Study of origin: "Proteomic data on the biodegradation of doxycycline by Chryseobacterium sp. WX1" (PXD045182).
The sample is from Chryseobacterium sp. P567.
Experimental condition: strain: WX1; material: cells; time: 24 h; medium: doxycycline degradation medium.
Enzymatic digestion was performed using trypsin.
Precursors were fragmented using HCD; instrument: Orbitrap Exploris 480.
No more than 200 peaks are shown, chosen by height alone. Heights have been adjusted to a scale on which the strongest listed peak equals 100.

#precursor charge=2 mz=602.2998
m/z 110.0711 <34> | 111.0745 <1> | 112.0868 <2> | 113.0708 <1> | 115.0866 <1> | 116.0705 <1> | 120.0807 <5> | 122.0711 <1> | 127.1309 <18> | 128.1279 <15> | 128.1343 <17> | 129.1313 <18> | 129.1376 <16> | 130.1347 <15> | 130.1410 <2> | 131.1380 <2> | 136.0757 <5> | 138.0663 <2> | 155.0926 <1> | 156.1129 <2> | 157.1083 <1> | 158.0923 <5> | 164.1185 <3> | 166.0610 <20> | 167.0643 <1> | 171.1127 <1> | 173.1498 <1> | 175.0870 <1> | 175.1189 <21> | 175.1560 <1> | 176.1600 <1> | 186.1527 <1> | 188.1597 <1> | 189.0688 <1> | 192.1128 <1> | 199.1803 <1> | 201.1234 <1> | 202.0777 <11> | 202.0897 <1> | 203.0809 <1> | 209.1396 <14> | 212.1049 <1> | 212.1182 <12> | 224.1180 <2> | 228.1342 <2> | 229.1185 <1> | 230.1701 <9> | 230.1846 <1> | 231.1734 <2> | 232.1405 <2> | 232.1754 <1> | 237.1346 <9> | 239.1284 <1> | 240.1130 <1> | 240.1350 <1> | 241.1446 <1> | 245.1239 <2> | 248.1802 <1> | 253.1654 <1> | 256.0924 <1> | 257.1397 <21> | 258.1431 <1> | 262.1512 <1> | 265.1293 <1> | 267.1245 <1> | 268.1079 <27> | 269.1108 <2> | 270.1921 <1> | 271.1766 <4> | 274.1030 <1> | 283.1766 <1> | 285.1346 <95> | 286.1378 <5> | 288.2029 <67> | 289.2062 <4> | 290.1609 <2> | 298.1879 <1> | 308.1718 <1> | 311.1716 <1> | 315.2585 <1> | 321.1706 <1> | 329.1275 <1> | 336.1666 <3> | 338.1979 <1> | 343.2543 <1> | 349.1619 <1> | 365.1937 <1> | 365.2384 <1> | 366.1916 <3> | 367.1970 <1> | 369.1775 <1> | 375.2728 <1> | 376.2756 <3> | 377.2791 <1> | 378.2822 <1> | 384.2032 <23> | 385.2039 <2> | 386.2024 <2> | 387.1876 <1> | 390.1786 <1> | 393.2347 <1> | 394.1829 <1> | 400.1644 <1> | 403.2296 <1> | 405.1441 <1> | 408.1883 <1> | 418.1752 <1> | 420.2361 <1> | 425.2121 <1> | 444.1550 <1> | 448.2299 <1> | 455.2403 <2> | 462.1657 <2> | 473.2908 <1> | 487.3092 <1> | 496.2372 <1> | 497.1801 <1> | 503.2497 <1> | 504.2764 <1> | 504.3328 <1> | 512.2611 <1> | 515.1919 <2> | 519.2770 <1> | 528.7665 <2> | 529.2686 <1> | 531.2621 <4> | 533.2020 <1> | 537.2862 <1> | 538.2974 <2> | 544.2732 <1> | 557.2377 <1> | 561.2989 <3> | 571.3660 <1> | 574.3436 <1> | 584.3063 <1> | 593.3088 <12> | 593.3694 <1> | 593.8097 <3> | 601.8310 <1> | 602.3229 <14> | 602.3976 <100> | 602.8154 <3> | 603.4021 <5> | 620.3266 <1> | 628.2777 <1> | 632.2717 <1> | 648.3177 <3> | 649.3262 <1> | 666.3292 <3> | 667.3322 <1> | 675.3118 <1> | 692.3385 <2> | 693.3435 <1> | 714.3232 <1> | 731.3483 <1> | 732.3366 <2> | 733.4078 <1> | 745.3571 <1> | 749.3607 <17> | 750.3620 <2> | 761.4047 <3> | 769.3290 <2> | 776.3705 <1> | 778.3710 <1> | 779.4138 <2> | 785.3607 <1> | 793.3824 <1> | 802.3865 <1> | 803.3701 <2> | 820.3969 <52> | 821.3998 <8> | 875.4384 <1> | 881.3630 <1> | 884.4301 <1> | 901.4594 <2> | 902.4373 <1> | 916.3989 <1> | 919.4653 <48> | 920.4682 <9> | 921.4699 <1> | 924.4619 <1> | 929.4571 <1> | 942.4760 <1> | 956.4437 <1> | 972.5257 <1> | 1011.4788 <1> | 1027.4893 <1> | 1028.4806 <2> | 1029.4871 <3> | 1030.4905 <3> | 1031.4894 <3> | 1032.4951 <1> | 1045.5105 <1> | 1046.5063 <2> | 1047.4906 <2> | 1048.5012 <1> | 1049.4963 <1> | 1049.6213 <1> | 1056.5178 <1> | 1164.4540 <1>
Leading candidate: FHVAGMGTDIR
How sure: fairly confident
Competing matches: FHVAGMGTDLR [doubtful]
The I/L forms fit the peaks equally well.
PTMs: none
Formula: C52H82N16O15S
Theoretical neutral mass: 1202.5866 Da
Intensity explained: 64%
Neutral mass: 1202.585 Da
Peaks accounted for, assuming the first:
  175.1189 y1 +R
  288.2029 y2 +I
  403.2296 y3 +D
  504.2764 y4 +T
  561.2989 y5 +G
  692.3385 y6 +M
  749.3607 y7 +G
  820.3969 y8 +A
  919.4653 y9 +V
  1056.5178 y10 +H
  528.7665 y10^2
  285.1346 b2 +FH
  384.2032 b3 +V
  455.2403 b4 +A
  512.2611 b5 +G
  916.3989 b9
  1029.4871 b10 +I
  157.1083 y1-H2O
  158.0923 y1-NH3
  270.1921 y2-H2O
  271.1766 y2-NH3
  386.2024 y3-NH3
  544.2732 y5-NH3
  675.3118 y6-NH3
  731.3483 y7-H2O
  732.3366 y7-NH3
  802.3865 y8-H2O
  803.3701 y8-NH3
  901.4594 y9-H2O
  902.4373 y9-NH3
  267.1245 b2-H2O
  366.1916 b3-H2O
  1011.4788 b10-H2O
  257.1397 a2
  171.1127 VA internal
  189.0688 GM internal
  201.1234 DI-CO internal
  209.1396 HV-CO internal
  228.1342 VAG internal
  229.1185 DI internal
  237.1346 HV internal
  256.0924 GTD-H2O internal
  274.1030 GTD internal
  308.1718 HVA internal
  365.1937 HVAG internal
  387.1876 GTDI internal
  405.1441 MGTD internal
  110.0711 immonium H
  112.0868 immonium R-NH3
  120.0807 immonium F
  127.1309 tag reporter
  128.1279 tag reporter
  128.1343 tag reporter
  129.1313 tag reporter
  129.1376 tag reporter
  130.1347 tag reporter
  130.1410 tag reporter
  131.1380 tag reporter
  111.0745 immonium H 13C
  258.1431 a2 13C
  286.1378 b2 13C
  289.2062 y2 13C
  367.1970 b3-H2O 13C
  385.2039 b3 13C
  529.2686 y10^2 13C
  693.3435 y6 13C
  750.3620 y7 13C
  821.3998 y8 13C
  920.4682 y9 13C
  921.4699 y9 13C2
  1030.4905 b10 13C
  1031.4894 b10 13C2
  1032.4951 b10 13C3